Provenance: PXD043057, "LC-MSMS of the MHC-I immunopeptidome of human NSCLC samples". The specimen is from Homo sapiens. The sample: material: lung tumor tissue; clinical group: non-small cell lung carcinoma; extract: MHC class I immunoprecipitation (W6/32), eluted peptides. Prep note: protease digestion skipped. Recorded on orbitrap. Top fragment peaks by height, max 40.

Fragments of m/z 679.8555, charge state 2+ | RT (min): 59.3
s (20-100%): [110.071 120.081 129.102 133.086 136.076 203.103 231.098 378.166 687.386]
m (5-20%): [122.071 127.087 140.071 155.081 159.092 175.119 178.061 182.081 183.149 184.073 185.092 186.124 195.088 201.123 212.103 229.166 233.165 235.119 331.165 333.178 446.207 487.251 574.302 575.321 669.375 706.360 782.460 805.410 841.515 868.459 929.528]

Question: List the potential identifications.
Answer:
* TEFLGKEMKLY (0.99)

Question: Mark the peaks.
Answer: {"immonium F": 120.081, "immonium Y": 136.076, "y_1": 182.081, "a_2": 203.103, "b_2": 231.098, "b_3": 378.166, "GKEM internal": 446.207, "b_7": 805.410, "y_7": 868.459}

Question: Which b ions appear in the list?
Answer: b2, b3 and b7.

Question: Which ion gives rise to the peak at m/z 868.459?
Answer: The ion observed at m/z 868.459 is y_7. It represents the last 7 residues (GKEMKLY), charge 1+.

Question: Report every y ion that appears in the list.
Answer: y1 and y7.